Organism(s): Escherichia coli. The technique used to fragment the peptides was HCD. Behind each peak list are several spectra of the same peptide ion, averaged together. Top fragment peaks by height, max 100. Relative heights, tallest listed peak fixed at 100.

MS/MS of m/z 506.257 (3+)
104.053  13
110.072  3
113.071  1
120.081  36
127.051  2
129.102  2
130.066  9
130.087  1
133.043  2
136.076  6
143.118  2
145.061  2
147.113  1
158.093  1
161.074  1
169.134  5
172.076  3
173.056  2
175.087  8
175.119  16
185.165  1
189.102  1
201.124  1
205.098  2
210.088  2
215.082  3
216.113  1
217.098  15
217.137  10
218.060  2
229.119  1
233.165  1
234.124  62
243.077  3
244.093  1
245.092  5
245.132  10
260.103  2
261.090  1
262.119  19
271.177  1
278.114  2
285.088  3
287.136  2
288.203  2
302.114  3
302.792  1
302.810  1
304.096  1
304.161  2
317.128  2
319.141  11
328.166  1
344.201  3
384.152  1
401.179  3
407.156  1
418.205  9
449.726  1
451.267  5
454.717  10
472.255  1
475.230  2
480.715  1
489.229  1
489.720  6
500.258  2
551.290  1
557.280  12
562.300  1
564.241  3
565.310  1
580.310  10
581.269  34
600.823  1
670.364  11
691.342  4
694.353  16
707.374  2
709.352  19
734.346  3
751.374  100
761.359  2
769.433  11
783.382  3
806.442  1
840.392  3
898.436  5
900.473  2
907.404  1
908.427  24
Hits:
- C(cam)GVVSAHVFEQGVK | 90%
Formula: C66H105N19O20S | Explained intensity: 9% | Bonds covered: 7 of 13
Interpreted peaks: 120.081 -> immonium F; 110.072 -> immonium H; 500.258 -> prec-H2O+++; 129.102 -> y1-H2O+; 133.043 -> a1+; 218.060 -> b2+; 707.374 -> y6+; 317.128 -> b3+; 472.255 -> y8++; 551.290 -> y10++; 600.823 -> y11++; 147.113 -> y1+; 806.442 -> y7+; 130.087 -> y1-NH3+